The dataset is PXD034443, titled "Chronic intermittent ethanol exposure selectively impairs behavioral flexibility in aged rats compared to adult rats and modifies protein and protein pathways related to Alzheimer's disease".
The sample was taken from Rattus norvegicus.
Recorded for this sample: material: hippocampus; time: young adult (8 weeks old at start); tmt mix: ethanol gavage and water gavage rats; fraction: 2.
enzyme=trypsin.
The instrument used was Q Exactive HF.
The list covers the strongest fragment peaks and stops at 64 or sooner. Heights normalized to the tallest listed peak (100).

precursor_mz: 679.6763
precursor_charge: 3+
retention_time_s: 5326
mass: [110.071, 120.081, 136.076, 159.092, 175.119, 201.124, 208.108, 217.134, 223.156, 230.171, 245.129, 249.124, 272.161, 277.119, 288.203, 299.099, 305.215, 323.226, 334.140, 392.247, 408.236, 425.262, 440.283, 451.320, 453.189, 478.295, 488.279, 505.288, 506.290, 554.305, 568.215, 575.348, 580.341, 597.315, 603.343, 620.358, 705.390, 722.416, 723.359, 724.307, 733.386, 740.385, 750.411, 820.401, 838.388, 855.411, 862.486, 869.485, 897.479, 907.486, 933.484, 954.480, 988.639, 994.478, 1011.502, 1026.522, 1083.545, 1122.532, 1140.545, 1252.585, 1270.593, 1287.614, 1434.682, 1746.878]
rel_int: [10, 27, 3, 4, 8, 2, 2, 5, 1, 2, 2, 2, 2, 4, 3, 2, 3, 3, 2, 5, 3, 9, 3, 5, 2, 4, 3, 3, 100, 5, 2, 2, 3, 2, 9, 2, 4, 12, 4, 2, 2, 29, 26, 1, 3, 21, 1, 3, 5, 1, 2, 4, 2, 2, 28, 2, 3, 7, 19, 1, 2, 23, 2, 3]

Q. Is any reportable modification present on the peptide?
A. Yes, the following: a TMTpro tag on the N-terminus.

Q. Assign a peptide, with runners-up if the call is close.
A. [TMTpro]-SNPFFEGVDWEHIR
Confidence: 99%

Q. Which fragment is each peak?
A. y1 (175.119), y2 (288.203), y3 (425.262), y4 (554.305), y5 (740.385), y6 (855.411), y7 (954.480), y8 (1011.502), y9 (1140.545), y10 (1287.614), y11 (1434.682), b1 (392.247), b2 (506.290), b3 (603.343), b4 (750.411), b5 (897.479), b6 (1026.522), b7 (1083.545), y3-NH3 (408.236), y5-NH3 (723.359), y6-NH3 (838.388), y8-NH3 (994.478), y9-H2O (1122.532), y10-NH3 (1270.593), b2-H2O (488.279), b4-NH3 (733.386), a2 (478.295), a3 (575.348), a4 (722.416), a5 (869.485), int(PF-CO) (217.134), int(PF) (245.129), int(FE-CO) (249.124), int(FE) (277.119), int(FEG) (334.140), int(WEH) (453.189), int(DWEH) (568.215), immonium H (110.071), immonium F (120.081), immonium W (159.092), cleaved tag (305.215)

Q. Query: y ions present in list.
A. y1, y2, y3, y4, y5, y6, y7, y8, y9, y10 and y11.

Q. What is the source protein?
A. non-specific serine/threonine protein kinase (Stk38, A0A8I6GKQ3), residues 512 to 525.

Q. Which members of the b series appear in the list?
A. b1, b2, b3, b4, b5, b6 and b7.

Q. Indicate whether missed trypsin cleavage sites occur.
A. Zero missed sites.